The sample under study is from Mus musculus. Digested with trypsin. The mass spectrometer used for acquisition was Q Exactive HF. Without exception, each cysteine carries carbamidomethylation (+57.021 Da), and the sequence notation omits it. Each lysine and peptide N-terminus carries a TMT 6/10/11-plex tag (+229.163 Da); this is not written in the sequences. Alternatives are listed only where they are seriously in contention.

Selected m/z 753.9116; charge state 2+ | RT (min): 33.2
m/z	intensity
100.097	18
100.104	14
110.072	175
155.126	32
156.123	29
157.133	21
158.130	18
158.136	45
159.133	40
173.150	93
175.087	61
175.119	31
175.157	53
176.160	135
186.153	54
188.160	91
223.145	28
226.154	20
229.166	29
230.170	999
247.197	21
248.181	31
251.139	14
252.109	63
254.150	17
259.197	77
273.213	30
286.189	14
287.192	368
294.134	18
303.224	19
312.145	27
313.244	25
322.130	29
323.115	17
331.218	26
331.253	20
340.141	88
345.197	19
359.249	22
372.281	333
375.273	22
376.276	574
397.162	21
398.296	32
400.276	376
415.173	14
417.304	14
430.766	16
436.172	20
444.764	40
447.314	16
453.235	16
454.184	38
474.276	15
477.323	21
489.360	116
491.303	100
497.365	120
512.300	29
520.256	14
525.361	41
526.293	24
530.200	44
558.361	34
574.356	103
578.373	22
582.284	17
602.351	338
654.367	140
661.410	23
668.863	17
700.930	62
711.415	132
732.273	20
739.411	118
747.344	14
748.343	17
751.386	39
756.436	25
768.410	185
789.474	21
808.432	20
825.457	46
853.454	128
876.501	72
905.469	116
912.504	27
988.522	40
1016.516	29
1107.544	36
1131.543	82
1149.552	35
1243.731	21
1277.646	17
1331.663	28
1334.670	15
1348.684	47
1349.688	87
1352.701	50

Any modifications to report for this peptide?
Yes, as follows: oxidation on W3.

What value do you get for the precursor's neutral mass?
1505.809 Da, found by subtracting 1.00728 from the m/z and multiplying the difference by 2.

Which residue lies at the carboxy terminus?
The residue is lysine (K).

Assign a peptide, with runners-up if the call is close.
{"GIW(+15.99)HNYDK": "highly likely, 90%"}

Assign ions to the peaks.
230.170 = whole tag; 376.276 = y1; 400.276 = b2; 287.192 = b1; 602.351 = b3; 372.281 = a2; 768.410 = y4; 110.072 = imm(H); 654.367 = y3; 711.415 = a4; 853.454 = b5; 739.411 = b4; 905.469 = y5; 574.356 = a3; 491.303 = y2; 340.141 = int. W(+15.99)H; 1131.543 = b7; 259.197 = a1; 252.109 = int. HN; 825.457 = a5; 530.200 = int. HNYD; 988.522 = a6; 751.386 = y4-17; 454.184 = int. W(+15.99)HN; 1107.544 = y6; 1016.516 = b6; 312.145 = int. W(+15.99)H-28; 359.249 = y1-17; 453.235 = y5(2+); 474.276 = y2-17; 415.173 = int. HNY

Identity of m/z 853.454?
m/z 853.454 is assigned as b5, that is, the first 5 residues (GIWHN), charge 1+.